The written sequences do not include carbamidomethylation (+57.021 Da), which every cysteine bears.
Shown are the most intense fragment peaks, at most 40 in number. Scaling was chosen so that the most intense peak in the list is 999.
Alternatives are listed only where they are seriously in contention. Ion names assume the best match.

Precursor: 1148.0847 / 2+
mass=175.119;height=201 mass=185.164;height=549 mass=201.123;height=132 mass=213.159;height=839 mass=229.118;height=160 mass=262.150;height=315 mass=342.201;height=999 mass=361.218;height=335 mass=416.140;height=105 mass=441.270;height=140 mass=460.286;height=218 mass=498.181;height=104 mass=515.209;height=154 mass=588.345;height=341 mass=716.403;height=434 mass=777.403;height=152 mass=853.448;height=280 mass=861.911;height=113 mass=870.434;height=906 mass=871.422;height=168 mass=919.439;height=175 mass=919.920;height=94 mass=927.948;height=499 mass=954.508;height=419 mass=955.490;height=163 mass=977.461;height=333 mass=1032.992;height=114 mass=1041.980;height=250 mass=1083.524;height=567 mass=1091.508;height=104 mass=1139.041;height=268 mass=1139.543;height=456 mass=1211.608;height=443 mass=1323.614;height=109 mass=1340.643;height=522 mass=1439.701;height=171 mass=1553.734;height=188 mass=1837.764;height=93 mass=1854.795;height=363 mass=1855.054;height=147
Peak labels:
175.119,y1 +R
262.150,y2 +S
361.218,y3 +V
460.286,y4 +V
588.345,y5 +Q
716.403,y6 +Q
954.508,y8 +TH
777.403,y13(2+)
870.434,y15(2+) +GE
927.948,y16(2+) +N[Deamidated]
213.159,b2 +LV
342.201,b3 +E
441.270,b4 +V
919.439,y16-17(2+)
1032.992,y18-18(2+)
185.164,a2
201.123,VE-28 internal
229.118,VE internal
416.140,N[Deamidated]GEN internal
Proposed peptide: LVEVN[Deamidated]GENVEKETHQQVVSR (99%)
Modified residues: deamidation on N5; Elemental formula: C96H159N29O36; Precursor error: +2.0 ppm; Share of listed intensity explained: 58%; Bonds covered: 12 of 19; Taxon: Homo sapiens; Precursor neutral mass: 2294.155 Da; Order not shown by the fragments: L1-V2, G6-E7, N8-E12, T13-H14

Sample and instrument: The sample derives from Homo sapiens. Experimental condition: clinical group: histologically normal; time: adult; material: CD8+ T cells; extract: basic reversed-phase peptide fractionation; method: basic reversed-phase fractionation, LTQ Orbitrap Elite; fraction: 25. Protease for the digest: trypsin. The fragmentation method was HCD.